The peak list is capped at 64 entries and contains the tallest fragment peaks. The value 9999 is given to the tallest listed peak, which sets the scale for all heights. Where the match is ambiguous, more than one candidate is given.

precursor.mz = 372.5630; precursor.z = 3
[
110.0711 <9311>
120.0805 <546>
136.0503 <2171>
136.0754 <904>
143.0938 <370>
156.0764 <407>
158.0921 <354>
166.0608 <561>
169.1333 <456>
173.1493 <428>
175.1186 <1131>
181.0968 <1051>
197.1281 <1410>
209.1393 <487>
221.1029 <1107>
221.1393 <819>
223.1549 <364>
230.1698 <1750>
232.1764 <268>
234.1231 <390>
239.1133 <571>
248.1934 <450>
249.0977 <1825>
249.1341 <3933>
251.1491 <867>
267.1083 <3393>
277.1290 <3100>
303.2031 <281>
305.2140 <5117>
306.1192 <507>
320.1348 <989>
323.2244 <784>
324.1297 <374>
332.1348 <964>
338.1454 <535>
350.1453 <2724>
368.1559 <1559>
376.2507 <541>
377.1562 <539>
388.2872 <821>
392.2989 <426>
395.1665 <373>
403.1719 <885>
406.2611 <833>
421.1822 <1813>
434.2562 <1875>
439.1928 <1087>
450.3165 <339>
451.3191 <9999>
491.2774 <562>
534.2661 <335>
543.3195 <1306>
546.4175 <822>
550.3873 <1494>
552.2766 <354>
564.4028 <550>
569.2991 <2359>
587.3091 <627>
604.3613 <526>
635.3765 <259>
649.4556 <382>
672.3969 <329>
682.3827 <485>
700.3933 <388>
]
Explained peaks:
- 451.3191: y1 +K[TMTpro]
- 564.4028: y2 +L
- 267.1083: b2 +EH
- 368.1559: b3 +T
- 439.1928: b4 +A
- 552.2766: b5 +L
- 249.0977: b2-H2O
- 350.1453: b3-H2O
- 421.1822: b4-H2O
- 534.2661: b5-H2O
- 239.1133: a2
- 110.0711: H immonium
- 305.2140: tag ion
Proposed peptides:
1. EHTALLK[TMTpro] (0.98)
Modifications: a TMTpro tag on K7; Chemical formula: C44[13C]7H87N11[15N]2O14; Error: +0.1 ppm; Matched intensity: 47%; Backbone bonds with an ion: 5 of 6; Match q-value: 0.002

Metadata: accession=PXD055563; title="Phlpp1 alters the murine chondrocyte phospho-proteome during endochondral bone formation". Species sampled: Mus musculus. Sample conditions: material: chondrocytes; extract: total protein (unenriched); fraction: 02. Peptides were produced with trypsin as the protease. Tandem mass spectra were obtained on Orbitrap Fusion Lumos.